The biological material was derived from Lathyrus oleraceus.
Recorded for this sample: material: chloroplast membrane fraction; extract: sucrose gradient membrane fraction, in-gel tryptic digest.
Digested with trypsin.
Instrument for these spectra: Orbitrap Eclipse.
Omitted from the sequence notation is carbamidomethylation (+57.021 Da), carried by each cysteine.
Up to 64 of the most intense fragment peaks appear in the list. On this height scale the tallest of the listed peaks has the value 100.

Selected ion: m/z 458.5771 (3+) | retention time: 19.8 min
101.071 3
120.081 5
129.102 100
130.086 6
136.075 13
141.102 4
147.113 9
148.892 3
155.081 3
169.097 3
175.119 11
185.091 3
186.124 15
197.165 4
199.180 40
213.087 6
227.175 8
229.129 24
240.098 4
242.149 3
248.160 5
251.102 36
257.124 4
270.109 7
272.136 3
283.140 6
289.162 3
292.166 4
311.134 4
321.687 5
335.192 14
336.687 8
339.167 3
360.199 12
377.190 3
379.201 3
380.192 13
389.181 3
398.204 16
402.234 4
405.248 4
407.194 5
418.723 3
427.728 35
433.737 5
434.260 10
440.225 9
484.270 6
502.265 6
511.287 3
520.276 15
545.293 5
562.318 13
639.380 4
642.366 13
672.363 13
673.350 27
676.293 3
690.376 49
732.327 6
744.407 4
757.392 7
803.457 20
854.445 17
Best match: DYKIPDGKPANR
Match probability: 0.99
Also possible: n/a
PTMs: none | Formula: C60H96N18O19 | Cleavages seen: 8 of 11 | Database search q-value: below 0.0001 | Protein match: inorganic diphosphatase (KIW84_015634, A0A9D5BRC8) | Order not fixed by the main ion series: D1-K3, G7-K8
Marked peaks:
| m/z | ion |
|---|---|
| 251.102 | a2 |
| 427.728 | y8++ |
| 229.129 | y4++ |
| 854.445 | y8 |
| 398.204 | internal PDGK |
| 520.276 | b4 |
| 642.366 | y6 |
| 136.075 | imm(Y) |
| 360.199 | y3 |
| 175.119 | y1 |
| 440.225 | y4-NH3 |
| 757.392 | y7 |
| 270.109 | internal PDG |
| 502.265 | b4-H2O |
| 283.140 | internal PAN |
| 484.270 | y9++ |
| 321.687 | y6++ |
| 407.194 | b3 |
| 405.248 | internal YKI |
| 418.723 | y8-H2O++ |
| 289.162 | y2 |
| 389.181 | b3-H2O |
| 272.136 | y2-NH3 |
| 379.201 | y7++ |
Further peaks fit a co-eluting peptide: LLQQVSTK, charge 2, m/z 458.78; its peaks: y1 147.113, b2 227.175, y2 248.160, y3 335.192, y4 434.260, y5 562.318, y6 690.376, y7 803.457